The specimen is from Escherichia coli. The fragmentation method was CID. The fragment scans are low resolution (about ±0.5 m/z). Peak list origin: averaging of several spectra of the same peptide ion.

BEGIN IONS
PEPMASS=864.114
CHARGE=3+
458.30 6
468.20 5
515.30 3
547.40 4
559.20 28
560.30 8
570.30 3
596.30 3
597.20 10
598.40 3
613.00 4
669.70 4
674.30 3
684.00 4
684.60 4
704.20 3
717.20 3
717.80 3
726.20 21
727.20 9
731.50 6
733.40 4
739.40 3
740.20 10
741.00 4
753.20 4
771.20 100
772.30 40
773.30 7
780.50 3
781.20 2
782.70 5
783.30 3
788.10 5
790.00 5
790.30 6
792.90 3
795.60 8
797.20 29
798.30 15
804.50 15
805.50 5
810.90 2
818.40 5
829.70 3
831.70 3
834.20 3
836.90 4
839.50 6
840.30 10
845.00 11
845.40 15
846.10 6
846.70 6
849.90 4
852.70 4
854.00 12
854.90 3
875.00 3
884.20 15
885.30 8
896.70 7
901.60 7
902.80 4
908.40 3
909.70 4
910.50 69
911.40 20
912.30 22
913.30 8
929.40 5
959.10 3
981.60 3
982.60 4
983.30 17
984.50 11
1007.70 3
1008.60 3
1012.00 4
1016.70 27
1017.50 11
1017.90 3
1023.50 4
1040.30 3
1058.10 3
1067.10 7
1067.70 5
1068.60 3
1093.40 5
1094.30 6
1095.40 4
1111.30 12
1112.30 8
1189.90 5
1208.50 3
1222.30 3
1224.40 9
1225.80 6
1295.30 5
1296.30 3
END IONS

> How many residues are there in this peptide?
Number of residues: 23.

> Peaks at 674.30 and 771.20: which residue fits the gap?
gap=96.90; residue=proline (P); residue mass=97.05

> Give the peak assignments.
559.20 -> y4; 674.30 -> y5; 771.20 -> y6; 884.20 -> y7; 983.30 -> y8; 840.30 -> y15^2; 468.20 -> b4; 597.20 -> b5; 726.20 -> b6; 797.20 -> b7; 912.30 -> b8; 1040.30 -> b9; 804.50 -> b15^2; 854.00 -> b16^2; 910.50 -> b17^2; 1016.70 -> b19^2; 845.00 -> b16-H2O^2; 740.20 -> b14^2 or y13^2; 1111.30 -> b10 or y9; 1224.40 -> b11 or y10; 560.30 -> y4+i; 727.20 -> b6+i; 772.30 -> y6+i; 798.30 -> b7+i; 885.30 -> y7+i; 913.30 -> b8+i

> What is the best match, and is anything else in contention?
Q[Gln->pyro-Glu]RAEEEADKAIAALQVLPDTPWR
Match probability: 0.99